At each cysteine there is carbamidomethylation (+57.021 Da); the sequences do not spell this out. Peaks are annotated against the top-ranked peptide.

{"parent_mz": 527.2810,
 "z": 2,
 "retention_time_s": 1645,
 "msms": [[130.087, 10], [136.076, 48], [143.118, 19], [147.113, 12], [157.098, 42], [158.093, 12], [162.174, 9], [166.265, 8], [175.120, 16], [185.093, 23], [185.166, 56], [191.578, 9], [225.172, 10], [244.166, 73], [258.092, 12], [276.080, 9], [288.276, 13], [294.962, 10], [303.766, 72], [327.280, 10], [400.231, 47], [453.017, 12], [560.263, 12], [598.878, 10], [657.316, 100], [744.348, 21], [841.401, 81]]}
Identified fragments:
m/z 175.120: y1
m/z 400.231: y3
m/z 560.263: y4
m/z 657.316: y5
m/z 744.348: y6
m/z 841.401: y7
m/z 158.093: y1-NH3
m/z 185.166: a2
m/z 157.098: int PS-CO
m/z 185.093: int PS
m/z 258.092: int PC
Peptide: LVPSPCPQR (99%)
Cleavages seen: 6 of 8 | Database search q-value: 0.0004 | Measured neutral mass: 1052.547 Da | Residues the ladder does not order: L1-V2, P7-Q8

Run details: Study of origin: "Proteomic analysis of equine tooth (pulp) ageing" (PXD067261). Sample: Equus caballus. Sample details: material: dental pulp of cheek tooth; extract: guanidine hydrochloride extract. enzyme=trypsin. Acquisition was done on Q Exactive HF.